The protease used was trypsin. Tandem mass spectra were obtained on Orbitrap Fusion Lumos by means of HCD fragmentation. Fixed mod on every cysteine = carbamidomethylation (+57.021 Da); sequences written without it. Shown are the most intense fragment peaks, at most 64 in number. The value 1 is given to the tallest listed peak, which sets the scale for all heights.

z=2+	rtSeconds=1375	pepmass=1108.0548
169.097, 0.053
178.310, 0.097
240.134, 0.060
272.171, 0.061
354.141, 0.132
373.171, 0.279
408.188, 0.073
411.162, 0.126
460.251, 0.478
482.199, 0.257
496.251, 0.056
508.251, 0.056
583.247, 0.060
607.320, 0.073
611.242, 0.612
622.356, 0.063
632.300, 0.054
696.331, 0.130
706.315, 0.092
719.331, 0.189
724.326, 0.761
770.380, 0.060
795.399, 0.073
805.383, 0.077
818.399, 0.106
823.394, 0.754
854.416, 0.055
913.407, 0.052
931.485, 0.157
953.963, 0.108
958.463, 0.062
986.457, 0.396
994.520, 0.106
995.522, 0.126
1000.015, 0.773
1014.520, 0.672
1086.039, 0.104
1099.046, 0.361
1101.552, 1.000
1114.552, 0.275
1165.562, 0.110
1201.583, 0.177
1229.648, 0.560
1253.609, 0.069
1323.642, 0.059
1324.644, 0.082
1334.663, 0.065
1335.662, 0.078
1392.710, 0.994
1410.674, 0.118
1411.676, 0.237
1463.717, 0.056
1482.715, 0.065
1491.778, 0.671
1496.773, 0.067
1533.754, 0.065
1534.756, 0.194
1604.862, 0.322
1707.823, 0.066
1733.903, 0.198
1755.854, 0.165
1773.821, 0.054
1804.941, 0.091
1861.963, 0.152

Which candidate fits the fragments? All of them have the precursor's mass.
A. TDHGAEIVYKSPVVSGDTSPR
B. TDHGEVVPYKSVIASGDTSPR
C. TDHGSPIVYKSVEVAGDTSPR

Best fit: A

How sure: high, 99%
What each peak is: y11 at 1101.552, y13 at 1392.710, y19(2+) at 1000.015, b7 at 724.326, b8 at 823.394, y10 at 1014.520, y14 at 1491.778, b6 at 611.242, y12 at 1229.648, y4 at 460.251, b9 at 986.457, p-H2O(2+) at 1099.046, y15 at 1604.862, b10 at 1114.552, b5 at 482.199, y16 at 1733.903, y7 at 719.331, b11 at 1201.583, b17 at 1755.854, y18(2+) at 931.485, y18 at 1861.963, b3 at 354.141, a7 at 696.331, b4 at 411.162, y8 at 818.399, b7-H2O at 706.315, y17 at 1804.941, b8-H2O at 805.383, a8 at 795.399, b14 at 1496.773, a9 at 958.463, y2 at 272.171, a6 at 583.247, y6 at 632.300